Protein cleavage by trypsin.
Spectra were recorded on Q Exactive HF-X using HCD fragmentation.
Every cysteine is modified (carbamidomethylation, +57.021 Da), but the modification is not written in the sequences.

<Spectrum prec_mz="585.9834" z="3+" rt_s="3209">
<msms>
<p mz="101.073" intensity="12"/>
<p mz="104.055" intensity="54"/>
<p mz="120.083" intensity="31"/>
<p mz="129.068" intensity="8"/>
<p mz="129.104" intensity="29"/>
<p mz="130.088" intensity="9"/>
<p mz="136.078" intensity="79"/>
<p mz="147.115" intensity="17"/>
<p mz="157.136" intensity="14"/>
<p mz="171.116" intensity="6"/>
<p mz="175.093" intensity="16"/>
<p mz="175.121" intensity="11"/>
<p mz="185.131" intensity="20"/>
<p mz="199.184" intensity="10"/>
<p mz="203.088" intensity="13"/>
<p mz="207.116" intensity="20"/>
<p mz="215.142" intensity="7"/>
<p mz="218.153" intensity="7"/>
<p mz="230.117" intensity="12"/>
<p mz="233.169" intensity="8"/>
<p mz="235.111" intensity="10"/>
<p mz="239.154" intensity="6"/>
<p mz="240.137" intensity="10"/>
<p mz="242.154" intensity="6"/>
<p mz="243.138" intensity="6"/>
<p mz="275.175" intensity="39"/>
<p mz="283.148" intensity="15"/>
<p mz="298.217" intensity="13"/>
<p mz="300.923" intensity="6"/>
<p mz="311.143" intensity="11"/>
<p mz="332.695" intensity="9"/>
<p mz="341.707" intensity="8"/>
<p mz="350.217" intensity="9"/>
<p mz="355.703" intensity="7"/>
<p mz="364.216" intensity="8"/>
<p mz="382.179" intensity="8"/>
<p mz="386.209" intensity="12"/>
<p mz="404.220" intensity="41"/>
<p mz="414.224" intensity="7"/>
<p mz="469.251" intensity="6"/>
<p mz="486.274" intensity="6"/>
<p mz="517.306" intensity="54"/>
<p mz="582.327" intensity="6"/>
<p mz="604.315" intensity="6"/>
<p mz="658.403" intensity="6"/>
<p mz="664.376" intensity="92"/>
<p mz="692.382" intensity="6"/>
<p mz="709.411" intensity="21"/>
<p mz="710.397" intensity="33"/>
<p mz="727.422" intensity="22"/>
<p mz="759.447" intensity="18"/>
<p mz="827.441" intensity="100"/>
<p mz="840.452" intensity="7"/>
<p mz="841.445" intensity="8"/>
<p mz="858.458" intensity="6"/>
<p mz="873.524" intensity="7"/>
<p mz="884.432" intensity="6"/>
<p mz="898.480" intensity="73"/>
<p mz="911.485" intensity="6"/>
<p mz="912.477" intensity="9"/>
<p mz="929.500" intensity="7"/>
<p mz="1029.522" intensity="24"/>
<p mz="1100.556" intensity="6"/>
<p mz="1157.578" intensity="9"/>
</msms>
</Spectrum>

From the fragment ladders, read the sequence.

Converting the precursor at m/z 585.9834 (3+) to neutral mass gives 1754.928 Da.

y ions in order from the C-terminus, measured from water plus a proton (19.018):
y1 147.115: +128.097 = K
y2 218.153: +71.038 = A
y3 275.175: +57.022 = G
y4 404.220: +129.045 = E
y5 517.306: +113.086 = L/I
y6 664.376: +147.070 = F
y7 827.441: +163.065 = Y
y8 898.480: +71.039 = A
y9 1029.522: +131.042 = M
y10 1100.556: +71.034 = A
y11 1157.578: +57.022 = G
What remains between the final y ion and the whole peptide (MH+)? 598.36 = residues not identified by this step

b series | from N-terminus | start H+ (1.007):
b ion 486.274: +485.267 = residues not identified by this step
b ion 727.422: +241.148 = possibly L/I + Q
b ion 858.458: +131.036 = M
b ion 929.500: +71.042 = A

Across the two ladders, b 486.274 to the complement of y 1157.578: 113.09 = L/I

Result: <485.267>LGAMAYFLEGAK, incomplete where a mass is shown. Leu and Ile weigh the same, so both are written L.

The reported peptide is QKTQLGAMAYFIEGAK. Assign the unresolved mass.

Gap 485.267 -> QKTQ (485.260)
Its calculated mass is 1754.903 Da, and the precursor gives 1754.928.

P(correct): 99%
Peak identities:
ion	m/z
y1	147.115
y2	218.153
y3	275.175
y4	404.220
y5	517.306
y6	664.376
y6^2	332.695
y7	827.441
y7^2	414.224
y8	898.480
y9	1029.522
y10	1100.556
y11	1157.578
b4	486.274
b7	727.422
b7^2	364.216
b8	858.458
b9	929.500
y1-H2O	129.104
y1-NH3	130.088
y4-H2O	386.209
b2-H2O	239.154
b2-NH3	240.137
b4-NH3	469.251
b7-H2O	709.411
b7-NH3	710.397
b7-NH3^2	355.703
b8-H2O	840.452
b9-H2O	911.485
b9-NH3	912.477
a1	101.073
int. GA	129.068
int. LG	171.116
int. AM-CO	175.093
int. AM	203.088
int. AY-CO	207.116
int. IE-CO	215.142
int. TQ	230.117
int. AY	235.111
int. QL	242.154
int. IE	243.138
int. YF-CO	283.148
int. YF	311.143
int. AYF	382.179
imm(M)	104.055
imm(F)	120.083
imm(Y)	136.078